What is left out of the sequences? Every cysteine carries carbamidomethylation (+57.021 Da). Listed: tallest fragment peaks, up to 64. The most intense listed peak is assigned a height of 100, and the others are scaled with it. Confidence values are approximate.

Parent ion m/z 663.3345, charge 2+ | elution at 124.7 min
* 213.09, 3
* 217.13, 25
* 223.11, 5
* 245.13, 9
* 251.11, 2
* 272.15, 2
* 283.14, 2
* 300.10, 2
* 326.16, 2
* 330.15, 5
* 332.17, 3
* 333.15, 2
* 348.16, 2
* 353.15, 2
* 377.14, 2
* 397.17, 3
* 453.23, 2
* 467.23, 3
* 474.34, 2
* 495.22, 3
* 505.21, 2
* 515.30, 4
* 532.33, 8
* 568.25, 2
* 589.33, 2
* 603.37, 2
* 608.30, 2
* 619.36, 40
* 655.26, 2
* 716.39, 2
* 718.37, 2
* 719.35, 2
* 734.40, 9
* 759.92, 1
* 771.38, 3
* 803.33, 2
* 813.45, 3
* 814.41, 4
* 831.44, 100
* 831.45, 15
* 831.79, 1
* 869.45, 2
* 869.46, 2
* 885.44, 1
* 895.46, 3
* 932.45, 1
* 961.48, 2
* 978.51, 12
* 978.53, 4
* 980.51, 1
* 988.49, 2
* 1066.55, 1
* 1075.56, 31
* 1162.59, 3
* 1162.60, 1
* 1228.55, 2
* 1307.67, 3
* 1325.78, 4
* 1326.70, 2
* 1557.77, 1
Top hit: YSPFPDSPLFR, 99%
PTMs: none; Molecular formula: C64H88N14O17; Calculated mass: 1324.6452 Da; Precursor error: +7.0 ppm; Share of listed intensity explained: 75%; Order not shown by the fragments: P8-R11
Fragment assignments: 213.09 (internal PD) | 217.13 (internal PF-CO) | 223.11 (a2) | 245.13 (internal PF) | 251.11 (b2) | 330.15 (b3-H2O) | 348.16 (b3) | 397.17 (internal PDSP) | 495.22 (b4) | 515.30 (y4-NH3) | 532.33 (y4) | 619.36 (y5) | 716.39 (y6-H2O) | 734.40 (y6) | 813.45 (y7-H2O) | 814.41 (y7-NH3) | 831.44 (y7) | 961.48 (y8-NH3) | 978.51 (y8) | 1075.56 (y9) | 1162.59 (y10)

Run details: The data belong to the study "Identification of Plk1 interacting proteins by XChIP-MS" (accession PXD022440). The sample analysed here came from Xenopus laevis. The sample: material: chromatin immunoprecipitate from sperm nuclei replicated in egg extract; extract: formaldehyde cross-linked chromatin immunoprecipitation, in-gel tryptic digest. Protease: trypsin. Acquired on TripleTOF 4600.